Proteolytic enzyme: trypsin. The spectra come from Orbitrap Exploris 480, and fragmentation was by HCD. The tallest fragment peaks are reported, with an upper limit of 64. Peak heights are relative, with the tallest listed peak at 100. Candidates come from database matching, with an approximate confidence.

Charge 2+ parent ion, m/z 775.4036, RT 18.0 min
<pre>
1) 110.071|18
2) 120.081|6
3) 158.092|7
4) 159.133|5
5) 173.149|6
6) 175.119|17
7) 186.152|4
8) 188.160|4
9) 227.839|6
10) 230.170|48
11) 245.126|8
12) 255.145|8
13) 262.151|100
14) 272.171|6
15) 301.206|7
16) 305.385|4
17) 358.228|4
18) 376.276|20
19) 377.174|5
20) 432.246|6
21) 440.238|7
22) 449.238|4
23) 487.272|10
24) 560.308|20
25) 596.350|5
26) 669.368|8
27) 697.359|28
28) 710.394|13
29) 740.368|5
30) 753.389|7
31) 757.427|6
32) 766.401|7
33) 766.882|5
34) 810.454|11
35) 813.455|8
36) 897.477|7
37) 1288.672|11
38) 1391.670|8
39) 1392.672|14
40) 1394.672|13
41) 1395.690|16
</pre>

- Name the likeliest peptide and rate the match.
    (+229.16)-AMQHISYLN(+0.98)SR, probability 99%

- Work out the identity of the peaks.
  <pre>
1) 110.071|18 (imm. H)
2) 120.081|6 (?)
3) 158.092|7 (y1-17)
4) 159.133|5 (?)
5) 173.149|6 (?)
6) 175.119|17 (y1)
7) 186.152|4 (?)
8) 188.160|4 (?)
9) 227.839|6 (?)
10) 230.170|48 (intact tag)
11) 245.126|8 (y2-17)
12) 255.145|8 (?)
13) 262.151|100 (y2)
14) 272.171|6 (?)
15) 301.206|7 (b1)
16) 305.385|4 (?)
17) 358.228|4 (?)
18) 376.276|20 (?)
19) 377.174|5 (y3)
20) 432.246|6 (b2)
21) 440.238|7 (b6-18^2)
22) 449.238|4 (b6^2)
23) 487.272|10 (?)
24) 560.308|20 (b3)
25) 596.350|5 (?)
26) 669.368|8 (a4)
27) 697.359|28 (b4)
28) 710.394|13 (?)
29) 740.368|5 (y6)
30) 753.389|7 (?)
31) 757.427|6 (?)
32) 766.401|7 (p-18^2)
33) 766.882|5 (p-17^2)
34) 810.454|11 (b5)
35) 813.455|8 (?)
36) 897.477|7 (b6)
37) 1288.672|11 (b9)
38) 1391.670|8 (?)
39) 1392.672|14 (?)
40) 1394.672|13 (?)
41) 1395.690|16 (?)
</pre>

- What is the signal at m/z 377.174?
  You are looking at y3 at m/z 377.174, which corresponds to the last 3 residues (NSR), charge 1+.